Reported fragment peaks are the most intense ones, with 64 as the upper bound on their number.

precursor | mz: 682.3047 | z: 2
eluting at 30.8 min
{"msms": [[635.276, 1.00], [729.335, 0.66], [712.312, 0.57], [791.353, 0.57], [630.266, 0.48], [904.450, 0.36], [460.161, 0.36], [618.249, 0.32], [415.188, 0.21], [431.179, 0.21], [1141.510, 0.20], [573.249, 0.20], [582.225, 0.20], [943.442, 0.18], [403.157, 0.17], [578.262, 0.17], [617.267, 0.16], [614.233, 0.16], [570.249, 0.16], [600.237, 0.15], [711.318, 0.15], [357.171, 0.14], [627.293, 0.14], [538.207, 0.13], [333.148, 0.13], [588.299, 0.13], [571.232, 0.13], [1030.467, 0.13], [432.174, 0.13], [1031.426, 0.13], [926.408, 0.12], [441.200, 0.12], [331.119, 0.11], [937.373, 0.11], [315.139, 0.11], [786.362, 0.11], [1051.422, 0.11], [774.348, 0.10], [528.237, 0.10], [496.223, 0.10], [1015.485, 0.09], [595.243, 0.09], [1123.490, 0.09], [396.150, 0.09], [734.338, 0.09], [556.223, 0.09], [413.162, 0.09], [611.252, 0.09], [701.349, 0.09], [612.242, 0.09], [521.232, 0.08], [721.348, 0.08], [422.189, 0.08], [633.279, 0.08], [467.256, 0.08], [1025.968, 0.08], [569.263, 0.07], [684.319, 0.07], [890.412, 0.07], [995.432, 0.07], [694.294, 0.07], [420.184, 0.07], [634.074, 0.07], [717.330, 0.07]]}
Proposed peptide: SENELGVGGTSQW
Match probability: 99%
Mods: none
Molecular formula: C57H86N16O23
Theoretical neutral mass: 1362.6052 Da
Precursor mass error: -7.6 ppm
Cleavages seen: 9 of 12
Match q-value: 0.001
Organism: Homo sapiens
Neutral mass: 1362.595 Da
Residues whose order the peaks leave open: S1-N3, Q12-W13
Explained peaks:
315.139 y2-H2O+
331.119 b3+
333.148 y2+
357.171 NEL internal
403.157 y3-NH3+
420.184 y3+
432.174 a4+
460.161 b4+
521.232 y4+
556.223 b5-NH3+
573.249 b5+
578.262 y5+
612.242 b6-H2O+
617.267 y6-H2O+
618.249 y6-NH3+
630.266 b6+
635.276 y6+
701.349 a7+
711.318 b7-H2O+
712.312 b7-NH3+
717.330 y7-NH3+
729.335 b7+
734.338 y7+
774.348 y8-NH3+
786.362 b8+
791.353 y8+
904.450 y9+
926.408 b10-H2O+
1015.485 y10-H2O+
1031.426 b11+
1141.510 b12-H2O+

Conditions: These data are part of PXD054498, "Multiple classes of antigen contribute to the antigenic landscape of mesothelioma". organism=Homo sapiens. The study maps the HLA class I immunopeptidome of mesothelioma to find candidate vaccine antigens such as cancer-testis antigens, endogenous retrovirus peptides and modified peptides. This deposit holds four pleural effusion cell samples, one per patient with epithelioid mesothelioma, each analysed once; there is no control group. Sample details: material: pleural effusion cells; clinical group: epithelioid malignant pleural mesothelioma; extract: HLA class I peptides (W6/32 immunoprecipitation). The peptides were measured without protease digestion. Measured on Bruker Daltonics timsTOF series.